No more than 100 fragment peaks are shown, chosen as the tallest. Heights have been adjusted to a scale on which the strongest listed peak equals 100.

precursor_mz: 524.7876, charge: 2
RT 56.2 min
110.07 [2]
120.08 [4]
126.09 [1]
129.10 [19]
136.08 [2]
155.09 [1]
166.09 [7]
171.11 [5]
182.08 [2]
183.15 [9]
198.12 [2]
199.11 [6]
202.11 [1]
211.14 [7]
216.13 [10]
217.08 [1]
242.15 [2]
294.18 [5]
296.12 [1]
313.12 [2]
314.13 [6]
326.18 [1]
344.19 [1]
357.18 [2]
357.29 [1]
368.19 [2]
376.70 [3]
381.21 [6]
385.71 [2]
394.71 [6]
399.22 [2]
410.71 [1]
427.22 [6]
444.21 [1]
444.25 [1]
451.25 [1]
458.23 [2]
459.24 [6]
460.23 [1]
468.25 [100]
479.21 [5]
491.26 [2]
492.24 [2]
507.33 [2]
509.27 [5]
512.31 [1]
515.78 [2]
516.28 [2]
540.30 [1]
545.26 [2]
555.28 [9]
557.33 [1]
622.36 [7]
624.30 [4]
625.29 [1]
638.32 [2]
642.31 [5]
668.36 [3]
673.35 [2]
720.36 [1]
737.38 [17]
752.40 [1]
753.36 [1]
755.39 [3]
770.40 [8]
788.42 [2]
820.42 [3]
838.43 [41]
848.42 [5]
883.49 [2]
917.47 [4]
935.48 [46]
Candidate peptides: {"IPTDLQSKF": 0.99}
Modifications: none
Formula: C48H77N11O15
Observed mass: 1047.561 Da
Assigned peaks:
- imm. F, 120.08
- y1, 166.09
- int PT-28, 171.11
- a2, 183.15
- int SK-18, 198.12
- int PT, 199.11
- b2, 211.14
- int SK, 216.13
- int TD, 217.08
- int LQ, 242.15
- y2, 294.18
- int PTD-18, 296.12
- int PTD, 314.13
- int QSK-18, 326.18
- int QSK, 344.19
- int DLQ, 357.18
- y3, 381.21
- a4, 399.22
- y7-18^2+, 410.71
- b4, 427.22
- int DLQS, 444.21
- int TDLQ, 458.23
- y8-18^2+, 459.24
- y8^2+, 468.25
- y4-18, 491.26
- y4-17, 492.24
- y4, 509.27
- a5, 512.31
- prec-18^2+, 515.78
- prec-18^2+ 13C, 516.28
- b5, 540.30
- int PTDLQ, 555.28
- y5, 622.36
- int PTDLQS, 642.31
- b6, 668.36
- y6-17, 720.36
- y6, 737.38
- b7, 755.39
- y7-18, 820.42
- y7, 838.43
- b8, 883.49
- y8-18, 917.47
- y8, 935.48

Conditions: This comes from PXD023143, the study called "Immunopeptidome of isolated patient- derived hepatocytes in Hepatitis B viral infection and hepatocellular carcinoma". Species: Homo sapiens. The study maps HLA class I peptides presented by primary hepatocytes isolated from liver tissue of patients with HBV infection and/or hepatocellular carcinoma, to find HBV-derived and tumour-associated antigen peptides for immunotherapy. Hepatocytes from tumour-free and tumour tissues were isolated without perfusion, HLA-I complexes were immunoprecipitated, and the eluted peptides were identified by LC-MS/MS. Recorded for this sample: extract: HLA-I bound peptides (immunoprecipitation). Protease treatment was omitted before the peptides were measured. Instrument: Orbitrap Fusion Lumos, HCD.